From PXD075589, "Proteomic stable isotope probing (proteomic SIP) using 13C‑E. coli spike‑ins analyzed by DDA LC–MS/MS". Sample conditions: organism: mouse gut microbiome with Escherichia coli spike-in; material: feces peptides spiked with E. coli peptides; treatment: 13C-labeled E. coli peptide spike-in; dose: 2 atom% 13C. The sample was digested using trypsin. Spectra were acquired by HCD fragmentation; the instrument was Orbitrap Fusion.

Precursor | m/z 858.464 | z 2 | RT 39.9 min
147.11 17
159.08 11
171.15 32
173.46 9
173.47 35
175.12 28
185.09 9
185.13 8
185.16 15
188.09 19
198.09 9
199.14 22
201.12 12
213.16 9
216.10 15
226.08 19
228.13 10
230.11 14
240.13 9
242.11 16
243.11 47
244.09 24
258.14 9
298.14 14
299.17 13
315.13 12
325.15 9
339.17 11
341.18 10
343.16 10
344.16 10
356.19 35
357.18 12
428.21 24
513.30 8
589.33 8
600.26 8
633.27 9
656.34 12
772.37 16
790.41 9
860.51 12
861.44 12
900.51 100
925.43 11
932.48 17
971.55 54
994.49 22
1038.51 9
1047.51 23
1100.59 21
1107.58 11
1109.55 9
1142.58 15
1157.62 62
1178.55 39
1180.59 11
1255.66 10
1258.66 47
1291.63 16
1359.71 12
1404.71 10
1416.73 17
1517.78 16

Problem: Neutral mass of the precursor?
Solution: 1714.913 Da. Working: subtract the proton mass 1.00728 from the m/z, then multiply by 2.

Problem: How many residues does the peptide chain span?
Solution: Length: 17 residues.

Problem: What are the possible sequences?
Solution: VVTGTTGEAPTLTAIER [99%]

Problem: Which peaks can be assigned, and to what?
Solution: {"a2+": 171.15, "y1+": 175.12, "b2+": 199.14, "int(VTG-H2O)": 240.13, "int(VTG)": 258.14, "int(EAP)": 298.14, "y5+": 589.33, "y8+": 900.51, "y9+": 971.55, "y10+": 1100.59, "y11+": 1157.62, "y12+": 1258.66, "y13+": 1359.71, "y14+": 1416.73, "y15+": 1517.78}

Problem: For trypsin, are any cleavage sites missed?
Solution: None.

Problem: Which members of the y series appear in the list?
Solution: y1, y5, y8, y9, y10, y11, y12, y13, y14 and y15.

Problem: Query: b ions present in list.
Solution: b2.